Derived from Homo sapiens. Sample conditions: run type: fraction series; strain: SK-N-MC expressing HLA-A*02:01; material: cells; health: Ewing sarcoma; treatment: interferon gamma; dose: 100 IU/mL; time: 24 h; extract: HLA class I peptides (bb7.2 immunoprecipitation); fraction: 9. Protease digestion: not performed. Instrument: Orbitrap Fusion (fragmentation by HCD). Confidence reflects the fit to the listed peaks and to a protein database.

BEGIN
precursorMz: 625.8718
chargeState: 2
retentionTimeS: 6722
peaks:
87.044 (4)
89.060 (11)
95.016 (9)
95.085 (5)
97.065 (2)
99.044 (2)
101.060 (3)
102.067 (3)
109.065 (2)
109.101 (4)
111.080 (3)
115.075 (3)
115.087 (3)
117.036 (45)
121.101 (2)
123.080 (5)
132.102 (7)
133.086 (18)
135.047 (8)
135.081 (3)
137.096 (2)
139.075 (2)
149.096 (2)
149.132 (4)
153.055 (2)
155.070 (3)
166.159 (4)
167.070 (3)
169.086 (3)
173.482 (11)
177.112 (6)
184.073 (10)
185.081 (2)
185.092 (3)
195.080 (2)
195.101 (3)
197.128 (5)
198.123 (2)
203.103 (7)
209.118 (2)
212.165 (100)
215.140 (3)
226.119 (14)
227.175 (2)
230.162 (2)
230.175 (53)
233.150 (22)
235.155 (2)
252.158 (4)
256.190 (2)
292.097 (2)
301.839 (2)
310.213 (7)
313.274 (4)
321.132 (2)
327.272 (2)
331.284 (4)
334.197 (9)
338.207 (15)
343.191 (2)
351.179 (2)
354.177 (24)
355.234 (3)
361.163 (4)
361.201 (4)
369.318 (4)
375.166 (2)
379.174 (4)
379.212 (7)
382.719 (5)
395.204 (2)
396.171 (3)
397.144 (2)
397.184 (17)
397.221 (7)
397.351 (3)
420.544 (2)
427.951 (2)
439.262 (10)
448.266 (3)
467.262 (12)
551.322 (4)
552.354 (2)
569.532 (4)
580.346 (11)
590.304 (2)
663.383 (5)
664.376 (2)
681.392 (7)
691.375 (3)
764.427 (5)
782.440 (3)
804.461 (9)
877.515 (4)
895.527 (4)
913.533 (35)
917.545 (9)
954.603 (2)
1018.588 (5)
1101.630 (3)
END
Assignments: y1 +L = 132.102; y2 +T = 233.150; y3 +T = 334.197; y8 = 913.533; b3 +[Gln->pyro-Glu]-QLI = 338.207; b6 +PQQ = 691.375; b7 +L = 804.461; b8 +L = 917.545; b9 +T = 1018.588; y2-H2O = 215.140; y8-H2O = 895.527; b10-H2O = 1101.630; a2 = 197.128; a3 = 310.213; a6 = 663.383
Peptide: [Gln->pyro-Glu]-QLIPQQLLTTL, 99%
PTMs: cyclisation to pyroglutamate on the N-terminus | Precursor mass error: +0.7 ppm | Intensity explained: 20% | Bond coverage: 6 of 10 | Precursor neutral mass: 1249.729 Da | Residues the ladder does not order: Q1-I3, P4-Q6